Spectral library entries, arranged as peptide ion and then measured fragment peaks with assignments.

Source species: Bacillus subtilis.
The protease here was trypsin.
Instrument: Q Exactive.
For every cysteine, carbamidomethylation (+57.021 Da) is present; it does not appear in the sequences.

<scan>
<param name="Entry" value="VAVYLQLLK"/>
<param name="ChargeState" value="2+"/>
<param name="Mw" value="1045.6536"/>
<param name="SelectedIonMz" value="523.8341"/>
<mz_array>101.060 101.071 108.044 109.065 111.080 115.076 120.081 122.130 123.080 129.102 136.075 143.117 147.113 169.084 171.112 193.096 227.126 247.105 249.159 278.121 301.061 326.730 328.084 373.278 501.339 518.294 578.148 582.471 614.424 617.367 748.423 777.482 876.545 947.599</mz_array>
<intensity_array>4 3 5 3 3 3 6 3 6 5 100 23 4 6 34 3 2 6 6 4 6 3 3 3 4 4 3 3 13 4 3 26 14 5</intensity_array>
<annotation>"" "imm Q" "" "" "" "" "" "" "" "y1-H2O" "imm Y" "a2" "y1" "" "b2" "" "" "" "" "" "" "" "" "y3" "y4" "int YLQL" "" "" "y5" "" "" "y6" "y7" "y8"</annotation>
</scan>
Confidence: 99%

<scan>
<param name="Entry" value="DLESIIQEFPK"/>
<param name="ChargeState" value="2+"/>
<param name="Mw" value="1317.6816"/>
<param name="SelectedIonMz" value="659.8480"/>
<mz_array>102.055 102.062 120.081 129.102 130.086 136.075 141.102 147.113 150.717 173.629 175.118 199.070 201.123 201.215 226.155 229.117 242.148 244.165 258.108 285.064 296.128 301.056 312.155 331.166 357.168 358.163 371.193 391.229 405.178 427.181 435.221 445.191 471.821 520.281 540.268 643.750 648.329 761.414 874.506 945.748 961.530 962.521 1090.558 1091.584</mz_array>
<intensity_array>5 2 13 4 3 9 2 3 2 2 2 2 100 2 4 44 2 26 4 2 3 2 3 2 2 9 8 12 4 18 2 4 4 4 4 2 12 30 9 3 24 13 14 8</intensity_array>
<annotation>"imm E" "" "imm F" "y1-H2O" "y1-NH3" "" "" "y1" "" "" "" "" "a2" "" "y2-H2O" "b2" "int IQ" "y2" "int QE" "" "" "" "" "" "" "b3" "int IQE" "y3" "int QEF" "b4-H2O" "" "b4" "" "y4" "b5-H2O" "" "y5" "y6" "y7" "" "y8" "" "y9" ""</annotation>
</scan>
Confidence: 99%

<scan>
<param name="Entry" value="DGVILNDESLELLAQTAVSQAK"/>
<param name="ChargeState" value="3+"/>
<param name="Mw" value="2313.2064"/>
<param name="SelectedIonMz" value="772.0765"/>
<mz_array>102.055 147.113 159.076 159.091 173.055 175.118 199.179 200.102 218.148 227.175 243.134 244.130 272.123 272.169 385.208 407.727 433.240 486.302 487.299 498.287 532.310 599.377 603.341 615.307 679.305 704.382 712.465 714.362 769.490 778.370 801.359 815.420 816.437 827.457 832.445 874.015 882.558 886.451 891.454 903.492 905.508 906.034 914.434 963.031 963.513 997.583 1012.554 1016.568 1020.506 1021.496 1027.531 1044.558 1045.547 1067.342 1068.323 1101.607 1112.614 1129.634 1180.407 1185.547 1186.586 1206.530 1298.627 1299.649</mz_array>
<intensity_array>15 11 6 6 6 14 100 7 5 47 12 18 78 13 23 11 41 52 13 11 24 24 34 7 13 41 14 13 52 20 10 16 9 5 37 11 11 6 11 45 38 31 12 10 12 10 25 26 15 6 11 65 53 18 6 6 11 11 10 21 6 14 6 6</intensity_array>
<annotation>"imm E" "y1" "" "" "b2" "" "" "" "y2" "" "" "a3" "b3" "" "b4" "y8-H2O++" "y4" "" "" "b5" "y5" "" "y6" "" "" "y7" "" "" "" "" "" "y8-NH3" "" "" "y8" "" "" "y9-NH3" "" "y9" "" "" "" "" "" "" "" "y10" "" "" "" "" "" "" "" "" "y11-NH3" "y11" "" "b11" "" "" "b12" ""</annotation>
</scan>
Confidence: 99%

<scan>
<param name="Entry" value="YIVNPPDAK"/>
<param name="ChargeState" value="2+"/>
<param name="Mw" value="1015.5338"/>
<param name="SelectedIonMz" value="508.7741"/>
<mz_array>102.055 110.072 120.081 129.102 130.086 136.075 141.065 147.111 155.081 157.133 173.128 175.118 178.051 185.127 185.163 186.123 187.107 199.181 201.123 210.023 212.102 213.158 214.119 215.138 217.082 218.147 221.959 231.096 234.142 239.971 243.134 248.158 249.159 249.185 263.067 277.156 310.135 324.080 337.880 345.215 362.136 376.223 399.187 402.231 413.855 416.213 430.226 434.223 480.213 501.307 515.318 527.285 614.395 615.378 624.292 641.321 644.353 740.390 741.384 818.453 830.452 831.472 844.443 905.476</mz_array>
<intensity_array>4 3 13 32 13 82 2 13 2 48 4 7 8 11 3 3 2 3 9 2 3 3 13 3 7 14 3 4 3 4 4 7 100 3 3 27 9 29 4 7 3 4 10 31 3 3 9 4 3 7 4 91 4 3 4 20 4 35 11 3 24 19 3 3</intensity_array>
<annotation>"" "" "" "y1-H2O" "y1-NH3" "imm Y" "" "y1" "" "" "" "" "" "" "int IV-CO" "int VN-CO" "" "" "y2-NH3" "" "int NP" "int IV" "int VN" "" "" "y2" "" "" "" "" "" "" "a2" "" "" "b2" "" "" "" "" "" "b3" "" "" "" "" "y4" "" "" "" "" "y5" "" "" "y6-NH3" "y6" "" "y7" "" "" "" "" "" ""</annotation>
</scan>
Confidence: 99%